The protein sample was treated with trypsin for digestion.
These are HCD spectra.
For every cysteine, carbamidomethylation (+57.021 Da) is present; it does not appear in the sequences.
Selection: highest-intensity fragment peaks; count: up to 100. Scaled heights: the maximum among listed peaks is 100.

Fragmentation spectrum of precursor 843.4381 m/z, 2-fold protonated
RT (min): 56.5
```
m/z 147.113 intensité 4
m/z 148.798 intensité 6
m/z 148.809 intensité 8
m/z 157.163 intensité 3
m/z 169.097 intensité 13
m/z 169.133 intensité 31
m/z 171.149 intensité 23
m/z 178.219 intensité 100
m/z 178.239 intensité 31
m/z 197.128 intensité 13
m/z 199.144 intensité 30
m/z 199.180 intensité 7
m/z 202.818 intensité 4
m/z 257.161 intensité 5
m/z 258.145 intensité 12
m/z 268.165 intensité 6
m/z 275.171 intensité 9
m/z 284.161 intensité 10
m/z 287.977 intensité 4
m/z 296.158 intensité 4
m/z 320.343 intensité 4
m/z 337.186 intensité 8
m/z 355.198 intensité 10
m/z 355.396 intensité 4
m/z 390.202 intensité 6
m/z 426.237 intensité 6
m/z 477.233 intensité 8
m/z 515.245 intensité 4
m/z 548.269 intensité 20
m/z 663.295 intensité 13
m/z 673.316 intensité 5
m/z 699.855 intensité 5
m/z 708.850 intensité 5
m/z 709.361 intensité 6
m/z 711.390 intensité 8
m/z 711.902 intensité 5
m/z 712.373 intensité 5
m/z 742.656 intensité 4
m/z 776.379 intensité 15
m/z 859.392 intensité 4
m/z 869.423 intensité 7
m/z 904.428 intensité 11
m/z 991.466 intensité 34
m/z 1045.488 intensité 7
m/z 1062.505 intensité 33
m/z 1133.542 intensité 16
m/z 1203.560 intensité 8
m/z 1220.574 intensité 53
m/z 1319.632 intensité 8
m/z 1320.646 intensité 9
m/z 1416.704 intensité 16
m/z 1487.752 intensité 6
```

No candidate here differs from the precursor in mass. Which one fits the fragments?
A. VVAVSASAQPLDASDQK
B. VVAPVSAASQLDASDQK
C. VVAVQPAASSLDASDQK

The answer is B.

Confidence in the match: 99%
Fragment ions:
m/z 147.113: y1
m/z 169.097: int(AP)
m/z 169.133: int(PV-CO)
m/z 171.149: a2
m/z 197.128: int(PV)
m/z 199.144: b2
m/z 257.161: y2-H2O
m/z 258.145: y2-NH3
m/z 268.165: int(VAP)
m/z 275.171: y2
m/z 284.161: int(PVS)
m/z 355.198: int(APVS)
m/z 390.202: y3
m/z 426.237: int(PVSAA)
m/z 477.233: y4
m/z 548.269: y5
m/z 663.295: y6
m/z 699.855: y14-H2O++
m/z 708.850: y14++
m/z 776.379: y7
m/z 904.428: y8
m/z 991.466: y9
m/z 1045.488: y10-NH3
m/z 1062.505: y10
m/z 1133.542: y11
m/z 1203.560: y12-NH3
m/z 1220.574: y12
m/z 1319.632: y13
m/z 1320.646: y13 M+1
m/z 1416.704: y14